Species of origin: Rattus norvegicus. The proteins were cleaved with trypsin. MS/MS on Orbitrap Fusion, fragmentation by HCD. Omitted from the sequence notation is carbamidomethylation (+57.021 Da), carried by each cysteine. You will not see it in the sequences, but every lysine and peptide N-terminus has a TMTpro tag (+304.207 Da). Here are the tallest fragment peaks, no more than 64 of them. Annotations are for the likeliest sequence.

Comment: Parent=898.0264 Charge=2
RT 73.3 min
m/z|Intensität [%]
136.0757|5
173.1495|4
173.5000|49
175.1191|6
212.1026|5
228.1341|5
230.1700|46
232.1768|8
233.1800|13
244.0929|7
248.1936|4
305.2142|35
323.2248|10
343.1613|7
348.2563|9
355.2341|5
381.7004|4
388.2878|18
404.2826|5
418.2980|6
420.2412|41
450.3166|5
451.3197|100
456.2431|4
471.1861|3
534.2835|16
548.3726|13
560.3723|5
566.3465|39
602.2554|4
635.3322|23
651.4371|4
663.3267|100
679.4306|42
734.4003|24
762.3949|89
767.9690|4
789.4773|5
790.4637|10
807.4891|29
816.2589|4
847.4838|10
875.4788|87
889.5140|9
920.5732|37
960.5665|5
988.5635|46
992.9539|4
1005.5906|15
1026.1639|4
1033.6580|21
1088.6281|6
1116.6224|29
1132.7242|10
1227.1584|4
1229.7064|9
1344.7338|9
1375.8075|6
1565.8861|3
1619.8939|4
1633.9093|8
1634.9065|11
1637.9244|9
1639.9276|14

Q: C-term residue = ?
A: Lysine, written K.

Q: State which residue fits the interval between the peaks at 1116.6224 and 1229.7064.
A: Peak-to-peak difference 113.0840; matches leucine or isoleucine (L/I), residue mass 113.0841.

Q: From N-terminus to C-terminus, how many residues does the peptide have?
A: 10 amino acid residues.

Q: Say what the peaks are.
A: {"451.32": "y(1)", "566.35": "y(2)", "679.43": "y(3)", "807.49": "y(4)", "920.57": "y(5)", "1033.66": "y(6)", "1132.72": "y(7)", "1375.81": "y(9)", "420.24": "b(1)", "534.28": "b(2)", "663.33": "b(3)", "762.39": "b(4)", "875.48": "b(5)", "988.56": "b(6)", "1116.62": "b(7)", "1229.71": "b(8)", "1344.73": "b(9)", "789.48": "y(4)-H2O", "790.46": "y(4)-NH3", "635.33": "a(3)", "734.40": "a(4)", "847.48": "a(5)", "960.57": "a(6)", "1088.63": "a(7)", "889.51": "precursor-NH3²⁺", "244.09": "int NE", "343.16": "int NEV", "355.23": "int LLQ", "456.24": "int NEVL", "305.21": "cleaved tag"}

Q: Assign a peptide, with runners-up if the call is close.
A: DNEVLLQIDK
Probability correct: 99%

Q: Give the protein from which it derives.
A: TBC1 domain family, member 13 (Tbc1d13, A0ABK0LAM5), residues 177 to 186.

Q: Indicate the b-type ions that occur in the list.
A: b1, b2, b3, b4, b5, b6, b7, b8 and b9.

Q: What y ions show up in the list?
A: y1, y2, y3, y4, y5, y6, y7 and y9.

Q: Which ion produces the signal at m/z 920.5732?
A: For m/z 920.5732, the assignment is y(5): the last 5 residues (LQIDK), charge 1+.